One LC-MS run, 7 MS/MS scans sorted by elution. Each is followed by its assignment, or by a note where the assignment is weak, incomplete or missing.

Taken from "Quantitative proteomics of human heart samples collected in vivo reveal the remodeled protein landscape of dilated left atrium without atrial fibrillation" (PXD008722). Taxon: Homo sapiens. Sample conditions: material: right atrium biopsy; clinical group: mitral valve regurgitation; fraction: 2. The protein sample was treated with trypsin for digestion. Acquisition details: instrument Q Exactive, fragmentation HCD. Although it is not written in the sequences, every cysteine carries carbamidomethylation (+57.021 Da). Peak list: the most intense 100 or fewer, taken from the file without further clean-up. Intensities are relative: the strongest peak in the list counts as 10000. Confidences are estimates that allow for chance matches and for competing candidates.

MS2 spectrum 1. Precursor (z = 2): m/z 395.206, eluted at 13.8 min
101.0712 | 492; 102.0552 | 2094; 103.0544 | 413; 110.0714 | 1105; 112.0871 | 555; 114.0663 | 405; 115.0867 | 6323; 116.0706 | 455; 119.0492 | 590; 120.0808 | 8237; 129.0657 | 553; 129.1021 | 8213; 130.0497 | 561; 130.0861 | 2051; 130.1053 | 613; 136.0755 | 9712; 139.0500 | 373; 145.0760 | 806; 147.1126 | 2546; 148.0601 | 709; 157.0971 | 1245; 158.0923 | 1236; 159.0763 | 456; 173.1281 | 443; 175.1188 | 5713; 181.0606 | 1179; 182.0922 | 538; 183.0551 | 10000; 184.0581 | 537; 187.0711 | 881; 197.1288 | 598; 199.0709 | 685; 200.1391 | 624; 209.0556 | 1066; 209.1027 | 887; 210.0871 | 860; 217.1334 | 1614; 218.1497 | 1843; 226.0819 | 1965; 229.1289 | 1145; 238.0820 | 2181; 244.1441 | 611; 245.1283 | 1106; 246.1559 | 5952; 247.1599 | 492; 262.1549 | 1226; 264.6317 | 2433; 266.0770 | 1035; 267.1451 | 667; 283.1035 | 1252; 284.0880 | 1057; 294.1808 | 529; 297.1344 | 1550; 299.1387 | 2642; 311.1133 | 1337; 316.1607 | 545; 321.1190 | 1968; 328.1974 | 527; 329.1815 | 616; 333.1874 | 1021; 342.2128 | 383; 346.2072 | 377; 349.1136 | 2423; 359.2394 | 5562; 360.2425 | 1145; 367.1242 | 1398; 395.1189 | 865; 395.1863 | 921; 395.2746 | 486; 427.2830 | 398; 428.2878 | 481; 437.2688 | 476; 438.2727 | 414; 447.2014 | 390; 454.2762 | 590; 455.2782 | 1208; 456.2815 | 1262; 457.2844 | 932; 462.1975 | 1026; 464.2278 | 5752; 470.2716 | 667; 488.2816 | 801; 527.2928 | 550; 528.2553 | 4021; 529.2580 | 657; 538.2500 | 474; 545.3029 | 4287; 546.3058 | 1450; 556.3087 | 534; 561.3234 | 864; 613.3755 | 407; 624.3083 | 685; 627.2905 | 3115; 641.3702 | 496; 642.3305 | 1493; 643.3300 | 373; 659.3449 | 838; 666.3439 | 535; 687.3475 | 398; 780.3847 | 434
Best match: unassigned

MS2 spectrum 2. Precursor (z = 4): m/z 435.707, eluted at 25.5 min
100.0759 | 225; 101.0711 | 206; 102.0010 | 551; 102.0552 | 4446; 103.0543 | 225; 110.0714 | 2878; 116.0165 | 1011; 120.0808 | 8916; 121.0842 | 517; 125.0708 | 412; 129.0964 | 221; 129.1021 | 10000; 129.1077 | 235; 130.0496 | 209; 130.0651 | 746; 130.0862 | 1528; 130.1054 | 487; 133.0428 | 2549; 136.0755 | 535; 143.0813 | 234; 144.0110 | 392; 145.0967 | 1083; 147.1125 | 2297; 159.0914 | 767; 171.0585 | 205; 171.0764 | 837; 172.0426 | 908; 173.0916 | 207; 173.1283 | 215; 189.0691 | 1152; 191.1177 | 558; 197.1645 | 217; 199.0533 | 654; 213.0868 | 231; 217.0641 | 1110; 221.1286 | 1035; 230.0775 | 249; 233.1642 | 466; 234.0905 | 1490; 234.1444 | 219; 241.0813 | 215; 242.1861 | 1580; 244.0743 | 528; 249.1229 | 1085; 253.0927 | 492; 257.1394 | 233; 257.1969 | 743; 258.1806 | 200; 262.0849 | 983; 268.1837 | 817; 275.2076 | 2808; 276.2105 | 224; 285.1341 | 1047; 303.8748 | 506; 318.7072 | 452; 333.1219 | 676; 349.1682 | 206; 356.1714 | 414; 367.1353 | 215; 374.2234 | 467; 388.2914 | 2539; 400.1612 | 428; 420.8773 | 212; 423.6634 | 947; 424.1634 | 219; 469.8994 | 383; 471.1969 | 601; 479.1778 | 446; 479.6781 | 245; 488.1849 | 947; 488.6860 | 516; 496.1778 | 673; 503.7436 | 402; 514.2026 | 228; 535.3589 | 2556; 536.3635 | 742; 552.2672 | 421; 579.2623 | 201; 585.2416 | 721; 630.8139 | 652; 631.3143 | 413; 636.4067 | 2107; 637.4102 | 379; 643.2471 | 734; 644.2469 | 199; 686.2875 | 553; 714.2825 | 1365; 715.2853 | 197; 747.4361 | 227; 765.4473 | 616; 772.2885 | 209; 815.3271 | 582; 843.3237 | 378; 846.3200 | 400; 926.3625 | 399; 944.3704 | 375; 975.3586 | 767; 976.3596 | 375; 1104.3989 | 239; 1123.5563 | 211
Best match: not identified

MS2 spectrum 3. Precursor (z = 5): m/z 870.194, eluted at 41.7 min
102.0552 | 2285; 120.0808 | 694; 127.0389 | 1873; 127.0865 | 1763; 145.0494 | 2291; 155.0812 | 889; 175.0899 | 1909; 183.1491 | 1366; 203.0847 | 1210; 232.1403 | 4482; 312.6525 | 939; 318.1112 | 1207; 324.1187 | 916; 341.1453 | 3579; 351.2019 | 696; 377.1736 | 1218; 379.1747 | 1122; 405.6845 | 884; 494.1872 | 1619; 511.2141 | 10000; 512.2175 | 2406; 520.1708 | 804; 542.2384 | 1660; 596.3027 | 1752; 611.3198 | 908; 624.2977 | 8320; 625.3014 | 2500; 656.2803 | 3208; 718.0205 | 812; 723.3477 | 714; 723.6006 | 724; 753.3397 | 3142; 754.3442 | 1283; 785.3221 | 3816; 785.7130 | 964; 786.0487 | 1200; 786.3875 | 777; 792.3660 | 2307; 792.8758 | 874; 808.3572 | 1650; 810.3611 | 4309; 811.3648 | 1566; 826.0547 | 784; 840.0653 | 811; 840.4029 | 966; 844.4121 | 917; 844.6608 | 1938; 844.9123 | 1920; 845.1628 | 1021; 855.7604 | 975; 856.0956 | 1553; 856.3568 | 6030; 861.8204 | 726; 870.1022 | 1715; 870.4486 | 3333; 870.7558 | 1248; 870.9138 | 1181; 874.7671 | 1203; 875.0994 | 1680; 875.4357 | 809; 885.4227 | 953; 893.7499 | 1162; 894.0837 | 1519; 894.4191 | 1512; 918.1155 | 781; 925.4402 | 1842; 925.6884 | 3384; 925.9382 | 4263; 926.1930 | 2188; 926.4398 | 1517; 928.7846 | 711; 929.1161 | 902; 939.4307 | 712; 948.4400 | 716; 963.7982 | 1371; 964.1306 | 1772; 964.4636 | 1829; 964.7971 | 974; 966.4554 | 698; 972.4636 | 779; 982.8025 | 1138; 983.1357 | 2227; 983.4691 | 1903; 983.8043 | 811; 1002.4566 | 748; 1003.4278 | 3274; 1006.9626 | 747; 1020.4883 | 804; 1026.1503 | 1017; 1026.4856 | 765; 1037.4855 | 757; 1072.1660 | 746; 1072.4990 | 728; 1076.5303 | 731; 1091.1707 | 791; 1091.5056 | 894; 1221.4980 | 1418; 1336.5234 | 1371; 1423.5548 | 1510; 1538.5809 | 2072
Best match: no confident match

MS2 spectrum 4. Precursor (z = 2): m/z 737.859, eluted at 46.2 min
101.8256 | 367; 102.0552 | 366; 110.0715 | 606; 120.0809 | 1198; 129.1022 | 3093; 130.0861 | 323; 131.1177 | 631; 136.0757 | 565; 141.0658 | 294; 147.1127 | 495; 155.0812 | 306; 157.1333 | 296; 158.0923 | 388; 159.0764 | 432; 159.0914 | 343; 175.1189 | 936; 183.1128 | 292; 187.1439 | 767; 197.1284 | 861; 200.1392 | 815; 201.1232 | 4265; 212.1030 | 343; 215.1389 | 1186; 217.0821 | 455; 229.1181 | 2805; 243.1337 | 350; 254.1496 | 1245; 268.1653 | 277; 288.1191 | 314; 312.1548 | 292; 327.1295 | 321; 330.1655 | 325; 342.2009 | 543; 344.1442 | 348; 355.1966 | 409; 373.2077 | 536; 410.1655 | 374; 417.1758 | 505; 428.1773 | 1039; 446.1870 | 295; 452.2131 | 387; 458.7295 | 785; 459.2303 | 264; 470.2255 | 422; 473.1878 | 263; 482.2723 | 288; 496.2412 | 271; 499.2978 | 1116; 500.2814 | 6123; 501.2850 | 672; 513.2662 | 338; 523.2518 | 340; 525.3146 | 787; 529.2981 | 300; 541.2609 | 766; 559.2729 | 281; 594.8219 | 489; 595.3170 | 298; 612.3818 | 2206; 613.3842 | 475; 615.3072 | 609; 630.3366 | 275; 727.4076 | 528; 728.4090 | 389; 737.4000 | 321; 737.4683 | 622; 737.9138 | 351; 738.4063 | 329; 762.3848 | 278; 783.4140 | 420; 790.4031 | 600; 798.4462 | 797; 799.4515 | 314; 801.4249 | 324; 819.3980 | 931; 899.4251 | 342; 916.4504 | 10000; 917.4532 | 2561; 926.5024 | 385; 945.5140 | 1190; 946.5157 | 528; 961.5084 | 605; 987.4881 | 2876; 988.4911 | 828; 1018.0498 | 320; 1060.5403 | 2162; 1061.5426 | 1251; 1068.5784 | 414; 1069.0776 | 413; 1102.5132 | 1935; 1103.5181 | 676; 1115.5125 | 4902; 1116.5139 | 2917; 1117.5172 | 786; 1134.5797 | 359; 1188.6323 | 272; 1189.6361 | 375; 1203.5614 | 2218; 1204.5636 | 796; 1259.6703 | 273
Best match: TVATPNQGVWDMR
ID confidence: very low, 30%
Alternatives: none
Fragment ions:
* 201.1232 = b2
* 1203.5614 = y10
* 1102.5132 = y9
* 254.1496 = b3-H2O
* 175.1189 = y1
* 1204.5636 = y10 isotope
* 1103.5181 = y9 isotope
* 373.2077 = b4
* 355.1966 = b4-H2O
* 158.0923 = y1-NH3
* 159.0914 = imm(W)
* 183.1128 = b2-H2O
Apparently also in the isolation window: LTAKDFADIPNLR, 2+, precursor 737.41. Ions: b2 215.1389, y4 499.2978, b5 529.2981, y5 612.3818, y6 727.4076, y7 798.4462, y8 945.5140, y9 1060.5403, y10 1188.6323, y11 1259.6703

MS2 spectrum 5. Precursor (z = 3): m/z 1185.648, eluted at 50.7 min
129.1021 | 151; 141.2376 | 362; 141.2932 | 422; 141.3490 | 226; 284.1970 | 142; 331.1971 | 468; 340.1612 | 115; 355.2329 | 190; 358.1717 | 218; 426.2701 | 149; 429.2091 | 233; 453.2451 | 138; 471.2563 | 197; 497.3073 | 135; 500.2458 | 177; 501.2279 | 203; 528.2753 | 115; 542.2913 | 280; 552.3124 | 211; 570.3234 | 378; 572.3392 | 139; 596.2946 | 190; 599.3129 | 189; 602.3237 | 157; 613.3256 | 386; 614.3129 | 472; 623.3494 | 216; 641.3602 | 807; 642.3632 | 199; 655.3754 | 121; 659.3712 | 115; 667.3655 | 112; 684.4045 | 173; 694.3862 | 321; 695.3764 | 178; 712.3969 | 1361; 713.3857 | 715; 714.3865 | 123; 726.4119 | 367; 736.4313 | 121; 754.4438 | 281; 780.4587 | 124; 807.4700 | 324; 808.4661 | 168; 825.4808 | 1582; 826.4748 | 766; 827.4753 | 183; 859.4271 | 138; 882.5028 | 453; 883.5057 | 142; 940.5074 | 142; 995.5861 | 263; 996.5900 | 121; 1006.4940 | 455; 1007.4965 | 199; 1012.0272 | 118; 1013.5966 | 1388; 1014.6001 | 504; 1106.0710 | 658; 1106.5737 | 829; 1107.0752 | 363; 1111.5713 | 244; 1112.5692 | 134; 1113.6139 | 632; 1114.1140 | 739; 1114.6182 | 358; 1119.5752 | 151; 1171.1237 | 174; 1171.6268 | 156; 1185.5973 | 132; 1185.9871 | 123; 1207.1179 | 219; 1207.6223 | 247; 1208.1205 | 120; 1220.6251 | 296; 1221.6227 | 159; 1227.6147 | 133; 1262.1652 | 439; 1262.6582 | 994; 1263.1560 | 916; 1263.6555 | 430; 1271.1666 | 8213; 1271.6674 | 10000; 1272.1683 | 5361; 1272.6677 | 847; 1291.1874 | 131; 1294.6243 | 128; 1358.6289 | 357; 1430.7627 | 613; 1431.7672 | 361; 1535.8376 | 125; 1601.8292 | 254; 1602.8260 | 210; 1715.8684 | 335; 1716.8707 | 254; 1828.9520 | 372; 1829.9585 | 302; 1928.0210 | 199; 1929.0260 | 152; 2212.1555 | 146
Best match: no confident match

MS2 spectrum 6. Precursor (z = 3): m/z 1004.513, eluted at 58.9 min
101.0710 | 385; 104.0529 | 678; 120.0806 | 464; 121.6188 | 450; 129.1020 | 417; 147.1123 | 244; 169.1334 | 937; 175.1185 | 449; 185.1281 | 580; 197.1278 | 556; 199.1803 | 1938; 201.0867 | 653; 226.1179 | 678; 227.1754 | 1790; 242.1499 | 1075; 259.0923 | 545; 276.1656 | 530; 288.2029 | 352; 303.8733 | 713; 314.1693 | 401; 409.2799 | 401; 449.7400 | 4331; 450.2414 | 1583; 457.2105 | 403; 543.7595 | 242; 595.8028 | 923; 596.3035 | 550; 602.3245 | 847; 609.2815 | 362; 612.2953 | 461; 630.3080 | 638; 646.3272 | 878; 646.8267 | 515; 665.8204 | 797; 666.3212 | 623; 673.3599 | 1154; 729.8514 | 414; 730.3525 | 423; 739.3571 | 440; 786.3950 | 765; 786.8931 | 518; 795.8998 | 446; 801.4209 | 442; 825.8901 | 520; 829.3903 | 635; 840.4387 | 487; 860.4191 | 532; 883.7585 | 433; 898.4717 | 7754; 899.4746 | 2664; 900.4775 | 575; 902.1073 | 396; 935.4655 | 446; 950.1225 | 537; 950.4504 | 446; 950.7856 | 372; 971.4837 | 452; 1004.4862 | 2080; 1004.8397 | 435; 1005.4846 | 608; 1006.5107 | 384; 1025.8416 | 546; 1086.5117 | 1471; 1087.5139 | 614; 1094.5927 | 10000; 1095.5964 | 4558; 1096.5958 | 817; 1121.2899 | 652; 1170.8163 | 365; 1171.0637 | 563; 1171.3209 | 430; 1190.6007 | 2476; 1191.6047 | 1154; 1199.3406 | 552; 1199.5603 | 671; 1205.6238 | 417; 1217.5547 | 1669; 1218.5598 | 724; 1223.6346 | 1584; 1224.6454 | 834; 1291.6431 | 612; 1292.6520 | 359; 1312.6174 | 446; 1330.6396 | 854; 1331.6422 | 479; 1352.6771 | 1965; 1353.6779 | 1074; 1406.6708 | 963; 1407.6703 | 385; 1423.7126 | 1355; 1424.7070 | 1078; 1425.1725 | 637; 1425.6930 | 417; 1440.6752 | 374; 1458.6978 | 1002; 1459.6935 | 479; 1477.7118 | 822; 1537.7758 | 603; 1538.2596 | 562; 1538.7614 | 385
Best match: no reliable match

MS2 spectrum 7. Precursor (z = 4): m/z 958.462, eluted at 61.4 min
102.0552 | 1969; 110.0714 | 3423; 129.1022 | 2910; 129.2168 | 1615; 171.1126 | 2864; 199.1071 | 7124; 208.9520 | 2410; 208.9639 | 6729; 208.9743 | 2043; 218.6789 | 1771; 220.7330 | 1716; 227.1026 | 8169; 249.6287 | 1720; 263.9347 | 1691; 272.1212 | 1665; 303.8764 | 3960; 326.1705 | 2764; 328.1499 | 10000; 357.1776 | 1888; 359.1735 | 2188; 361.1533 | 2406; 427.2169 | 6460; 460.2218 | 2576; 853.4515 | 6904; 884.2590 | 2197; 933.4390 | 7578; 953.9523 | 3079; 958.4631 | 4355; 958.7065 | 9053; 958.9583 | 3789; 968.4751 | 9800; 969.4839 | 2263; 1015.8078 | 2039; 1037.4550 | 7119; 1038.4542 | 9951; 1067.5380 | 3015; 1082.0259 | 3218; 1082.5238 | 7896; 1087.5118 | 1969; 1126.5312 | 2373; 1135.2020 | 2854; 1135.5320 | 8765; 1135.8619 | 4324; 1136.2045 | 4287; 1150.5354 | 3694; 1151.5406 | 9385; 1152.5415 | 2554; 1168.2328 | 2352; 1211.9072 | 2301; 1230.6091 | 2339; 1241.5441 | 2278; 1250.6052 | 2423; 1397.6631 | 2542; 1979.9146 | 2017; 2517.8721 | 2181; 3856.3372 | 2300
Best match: unidentified